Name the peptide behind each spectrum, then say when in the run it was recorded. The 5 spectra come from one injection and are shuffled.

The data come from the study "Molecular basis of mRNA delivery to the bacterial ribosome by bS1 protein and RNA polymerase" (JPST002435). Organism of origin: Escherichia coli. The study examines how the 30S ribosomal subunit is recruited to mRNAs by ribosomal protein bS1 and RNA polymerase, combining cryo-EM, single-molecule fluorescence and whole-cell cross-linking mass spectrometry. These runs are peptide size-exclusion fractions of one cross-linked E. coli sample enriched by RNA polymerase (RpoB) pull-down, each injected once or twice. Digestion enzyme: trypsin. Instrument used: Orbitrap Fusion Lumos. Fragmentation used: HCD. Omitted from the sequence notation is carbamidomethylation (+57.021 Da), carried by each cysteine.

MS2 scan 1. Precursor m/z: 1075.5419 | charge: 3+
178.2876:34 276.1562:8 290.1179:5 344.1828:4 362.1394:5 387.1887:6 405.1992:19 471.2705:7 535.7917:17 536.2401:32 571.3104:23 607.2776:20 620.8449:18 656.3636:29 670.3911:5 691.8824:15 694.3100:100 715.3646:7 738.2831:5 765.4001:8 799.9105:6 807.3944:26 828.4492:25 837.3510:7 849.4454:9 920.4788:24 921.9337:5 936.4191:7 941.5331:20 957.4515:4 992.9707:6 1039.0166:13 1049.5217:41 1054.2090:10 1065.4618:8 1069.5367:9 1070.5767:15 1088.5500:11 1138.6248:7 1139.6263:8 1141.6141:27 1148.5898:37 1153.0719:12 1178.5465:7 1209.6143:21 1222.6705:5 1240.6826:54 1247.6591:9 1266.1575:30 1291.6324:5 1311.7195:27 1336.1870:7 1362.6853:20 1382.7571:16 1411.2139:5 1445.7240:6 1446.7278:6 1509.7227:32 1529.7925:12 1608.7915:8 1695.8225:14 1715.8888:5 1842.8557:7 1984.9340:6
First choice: [Acetyl]-SITKDQIIEAVAAM[Oxidation]SVM[Oxidation]DVVELISAMEEK (99%)
Peak identities:
mz,ion
276.16,y2
405.20,y3
536.24,y4
607.28,y5
694.31,y6
807.39,y7
920.48,y8
1049.52,y9
1148.59,y10
1247.66,y11
1362.69,y12
1509.72,y13
1608.79,y14
1695.82,y15
1842.86,y16
921.93,y16 2+
957.45,y17 2+
1984.93,y18
992.97,y18 2+
344.18,b3
715.36,b6
828.45,b7
941.53,b8
471.27,b8 2+
1070.58,b9
535.79,b9 2+
1141.61,b10
571.31,b10 2+
1240.68,b11
620.84,b11 2+
1311.72,b12
656.36,b12 2+
1382.76,b13
691.88,b13 2+
1529.79,b14
765.40,b14 2+
1715.89,b16
1039.02,b19 2+
1088.55,b20 2+
1153.07,b21 2+
1209.61,b22 2+
1266.16,b23 2+
387.19,y3-H2O
1445.72,y13-CH4SO
1222.67,b11-H2O
799.91,b15-H2O 2+
849.45,b16-H2O 2+
1336.19,b25-H2O 2+
1054.21,p-CH4SO 3+
1069.54,p-H2O 3+
290.12,int. AAM[Oxidation]
362.14,int. VM[Oxidation]D
1446.73,y13-CH4SO 13C
Eluted at 101.8 min

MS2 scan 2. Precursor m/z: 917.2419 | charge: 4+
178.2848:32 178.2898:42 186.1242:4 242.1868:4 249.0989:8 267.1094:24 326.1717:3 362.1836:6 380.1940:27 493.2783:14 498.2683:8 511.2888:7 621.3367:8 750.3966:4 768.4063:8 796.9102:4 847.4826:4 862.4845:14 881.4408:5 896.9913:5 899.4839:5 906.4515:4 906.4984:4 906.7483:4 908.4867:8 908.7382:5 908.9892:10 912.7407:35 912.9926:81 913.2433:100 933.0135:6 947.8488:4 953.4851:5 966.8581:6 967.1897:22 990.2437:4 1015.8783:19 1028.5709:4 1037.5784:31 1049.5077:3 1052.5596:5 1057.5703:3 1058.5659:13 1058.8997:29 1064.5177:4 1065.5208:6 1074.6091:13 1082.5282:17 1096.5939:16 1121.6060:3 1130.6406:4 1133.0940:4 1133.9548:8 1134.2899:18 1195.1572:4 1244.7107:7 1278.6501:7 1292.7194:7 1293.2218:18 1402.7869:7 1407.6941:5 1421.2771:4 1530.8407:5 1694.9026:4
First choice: EHLIQFGGAEPVEGKPIAVYGAGTGLGVAHLVHVDK (99%)
Peak identities:
mz,ion
498.27,y4
847.48,y7
1074.61,y10
1244.71,y12
1402.79,y14
1530.84,y16
896.99,y18 2+
1037.58,y21 2+
1292.72,y26 2+
1421.28,y29 2+
947.85,y29 3+
966.86,y30 3+
1015.88,y31 3+
1058.57,y32 3+
1133.95,y34 3+
267.11,b2
380.19,b3
493.28,b4
621.34,b5
768.41,b6
953.49,b9
1082.53,b10
1278.65,b12
1407.69,b13
796.91,b15 2+
1028.57,y21-H2O 2+
249.10,b2-H2O
362.18,b3-H2O
750.40,b6-H2O
1064.52,b10-H2O
912.74,p-H2O 4+
912.99,p-NH3 4+
186.12,int. GK
326.17,int. EPV
511.29,int. PVEGK
913.24,p-NH3 4+ 13C
1058.90,y32 3+ 13C
1134.29,y34 3+ 13C
1293.22,y26 2+ 13C
Eluted at 25.7 min

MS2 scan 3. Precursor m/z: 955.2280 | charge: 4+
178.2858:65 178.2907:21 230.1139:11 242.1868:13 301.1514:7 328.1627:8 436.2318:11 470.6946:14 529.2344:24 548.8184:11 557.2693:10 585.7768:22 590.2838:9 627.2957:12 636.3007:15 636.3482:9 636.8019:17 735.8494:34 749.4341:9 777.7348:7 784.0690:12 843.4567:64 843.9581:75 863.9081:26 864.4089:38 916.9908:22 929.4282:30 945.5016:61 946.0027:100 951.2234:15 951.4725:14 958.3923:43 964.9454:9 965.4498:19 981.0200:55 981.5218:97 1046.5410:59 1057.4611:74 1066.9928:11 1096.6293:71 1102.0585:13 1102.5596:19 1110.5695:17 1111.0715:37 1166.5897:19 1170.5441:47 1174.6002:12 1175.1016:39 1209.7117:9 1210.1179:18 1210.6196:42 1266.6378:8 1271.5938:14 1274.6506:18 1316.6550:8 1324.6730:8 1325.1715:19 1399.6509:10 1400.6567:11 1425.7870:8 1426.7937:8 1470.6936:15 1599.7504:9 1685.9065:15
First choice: HLDGDDFSAVITQAQQMAGFPYSEIPHLITVGFGR (99%)
Peak identities:
mz,ion
436.23,y4
636.35,y6
749.43,y7
1096.63,y10
548.82,y10 2+
1209.71,y11
1425.79,y13
1685.91,y15
843.46,y15 2+
916.99,y16 2+
945.50,y17 2+
981.02,y18 2+
1046.54,y19 2+
1110.57,y20 2+
1174.60,y21 2+
1210.12,y22 2+
1324.67,y24 2+
958.39,b9
1057.46,b10
529.23,b10 2+
1170.54,b11
585.78,b11 2+
1271.59,b12
636.30,b12 2+
1399.65,b13
1470.69,b14
735.85,b14 2+
863.91,b16 2+
929.43,b17 2+
964.95,b18 2+
1066.99,b20 2+
1102.06,y20-NH3 2+
470.69,b9-H2O 2+
627.30,b12-H2O 2+
230.11,int. TQ
301.15,int. TQA
328.16,int. QAQ
590.28,int. PYSEI
636.80,b12 2+ 13C
843.96,y15 2+ 13C
864.41,b16 2+ 13C
946.00,y17 2+ 13C
965.45,b18 2+ 13C
981.52,y18 2+ 13C
1102.56,y20-NH3 2+ 13C
1111.07,y20 2+ 13C
1210.62,y22 2+ 13C
1325.17,y24 2+ 13C
1400.66,b13 13C
1426.79,y13 13C
Eluted at 88.7 min

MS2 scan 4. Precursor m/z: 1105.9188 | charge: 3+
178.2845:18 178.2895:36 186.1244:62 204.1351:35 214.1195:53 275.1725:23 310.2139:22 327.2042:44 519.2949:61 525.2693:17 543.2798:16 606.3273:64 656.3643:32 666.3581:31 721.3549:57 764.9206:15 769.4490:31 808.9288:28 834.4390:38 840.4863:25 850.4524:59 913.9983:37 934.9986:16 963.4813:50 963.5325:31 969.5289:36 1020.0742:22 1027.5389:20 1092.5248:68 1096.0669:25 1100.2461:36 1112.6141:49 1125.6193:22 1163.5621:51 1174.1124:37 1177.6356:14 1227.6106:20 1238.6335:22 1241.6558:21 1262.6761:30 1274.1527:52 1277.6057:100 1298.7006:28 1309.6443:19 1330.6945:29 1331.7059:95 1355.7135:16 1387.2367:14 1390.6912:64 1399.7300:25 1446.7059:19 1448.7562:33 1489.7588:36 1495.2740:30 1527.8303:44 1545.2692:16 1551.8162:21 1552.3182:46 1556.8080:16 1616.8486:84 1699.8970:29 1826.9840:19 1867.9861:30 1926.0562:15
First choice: NVISELLAEGVHWPAPIVINAEEIDSPFAGK (99%)
Peak identities:
mz,ion
204.14,y2
275.17,y3
519.29,y5
606.33,y6
721.35,y7
834.44,y8
963.48,y9
1092.52,y10
1163.56,y11
1277.61,y12
1390.69,y13
1489.76,y14
1699.90,y16
850.45,y16 2+
1867.99,y18
1027.54,y19 2+
1096.07,y20 2+
1174.11,y22 2+
1238.63,y23 2+
1274.15,y24 2+
1330.69,y25 2+
1387.24,y26 2+
1495.27,y28 2+
1551.82,y29 2+
214.12,b2
327.20,b3
543.28,b5
656.36,b6
769.45,b7
840.49,b8
969.53,b9
1125.62,b11
1262.68,b12
1448.76,b13
1616.85,b15
808.93,b15 2+
1826.98,b17
914.00,b17 2+
1926.06,b18
963.53,b18 2+
1020.07,b19 2+
1112.61,b21 2+
1241.66,b23 2+
1355.71,b25 2+
1556.81,b29 2+
525.27,b5-H2O
186.12,a2
1100.25,p-NH3 3+
310.21,int. PIV
1552.32,y29 2+ 13C
Eluted at 89.8 min

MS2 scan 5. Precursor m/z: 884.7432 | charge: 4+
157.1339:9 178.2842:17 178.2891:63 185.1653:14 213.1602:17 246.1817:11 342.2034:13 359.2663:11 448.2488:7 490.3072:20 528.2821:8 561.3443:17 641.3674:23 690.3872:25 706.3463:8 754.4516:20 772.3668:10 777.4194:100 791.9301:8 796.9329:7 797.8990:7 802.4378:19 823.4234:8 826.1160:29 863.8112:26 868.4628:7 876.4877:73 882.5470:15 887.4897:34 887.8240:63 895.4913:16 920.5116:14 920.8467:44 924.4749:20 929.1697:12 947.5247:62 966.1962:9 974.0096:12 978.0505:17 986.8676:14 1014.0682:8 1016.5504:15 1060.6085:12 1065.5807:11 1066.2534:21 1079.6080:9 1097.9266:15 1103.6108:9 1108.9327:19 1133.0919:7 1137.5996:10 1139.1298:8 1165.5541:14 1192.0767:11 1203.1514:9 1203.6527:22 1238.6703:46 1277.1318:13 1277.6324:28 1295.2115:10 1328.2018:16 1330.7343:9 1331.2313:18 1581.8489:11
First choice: IVEWLLKPGNLSCAPAIKDVAEALAVSEAMIVK (99%)
Peak identities:
mz,ion
246.18,y2
359.27,y3
490.31,y4
561.34,y5
690.39,y6
777.42,y7
876.49,y8
947.52,y9
1060.61,y10
978.05,y19 2+
1065.58,y30 3+
213.16,b2
342.20,b3
528.28,b4
641.37,b5
754.45,b6
882.55,b7
1581.85,b14
1203.15,b22 2+
802.44,b22 3+
1238.67,b23 2+
826.12,b23 3+
1295.21,b24 2+
863.81,b24 3+
1330.73,b25 2+
887.49,b25 3+
920.51,b26 3+
185.17,a2
887.82,b25 3+ 13C
920.85,b26 3+ 13C
1203.65,b22 2+ 13C
1331.23,b25 2+ 13C
Eluted at 85.9 min